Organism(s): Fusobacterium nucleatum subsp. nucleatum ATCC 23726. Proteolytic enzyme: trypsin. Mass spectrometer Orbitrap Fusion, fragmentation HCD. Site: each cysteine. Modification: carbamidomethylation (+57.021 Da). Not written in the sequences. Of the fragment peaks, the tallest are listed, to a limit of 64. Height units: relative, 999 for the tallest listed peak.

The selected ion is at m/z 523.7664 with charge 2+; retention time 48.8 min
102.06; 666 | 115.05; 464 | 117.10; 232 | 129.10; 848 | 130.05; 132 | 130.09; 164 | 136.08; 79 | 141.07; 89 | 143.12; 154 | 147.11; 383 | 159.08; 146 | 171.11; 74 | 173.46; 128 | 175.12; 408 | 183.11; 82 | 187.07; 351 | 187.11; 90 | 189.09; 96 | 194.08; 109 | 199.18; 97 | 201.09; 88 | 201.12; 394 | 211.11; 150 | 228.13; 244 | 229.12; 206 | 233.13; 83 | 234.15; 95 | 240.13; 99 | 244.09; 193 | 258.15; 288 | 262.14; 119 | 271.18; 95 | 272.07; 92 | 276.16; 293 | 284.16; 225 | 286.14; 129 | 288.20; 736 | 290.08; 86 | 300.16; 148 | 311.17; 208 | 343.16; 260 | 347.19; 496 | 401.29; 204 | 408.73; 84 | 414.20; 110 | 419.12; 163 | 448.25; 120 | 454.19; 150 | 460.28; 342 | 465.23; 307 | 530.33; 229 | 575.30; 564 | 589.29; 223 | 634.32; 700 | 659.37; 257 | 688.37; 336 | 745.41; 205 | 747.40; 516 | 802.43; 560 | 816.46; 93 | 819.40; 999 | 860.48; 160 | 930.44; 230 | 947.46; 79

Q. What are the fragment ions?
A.
175.12	y1 +R
288.20	y2 +L
401.29	y3 +I
530.33	y4 +E
659.37	y5 +E
819.40	y6 +C
947.46	y7 +Q
228.13	b2 +VQ
271.18	y2-NH3
930.44	y7-NH3
465.23	y7-H2O++
211.11	b2-NH3
419.12	CEE internal
102.06	immonium E

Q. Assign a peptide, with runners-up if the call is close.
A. VQCEEILR
How sure: probable, 90%
Competing matches: nothing close

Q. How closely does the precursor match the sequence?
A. The theoretical value, m/z 523.7686, yields a relative error of -4.2 ppm.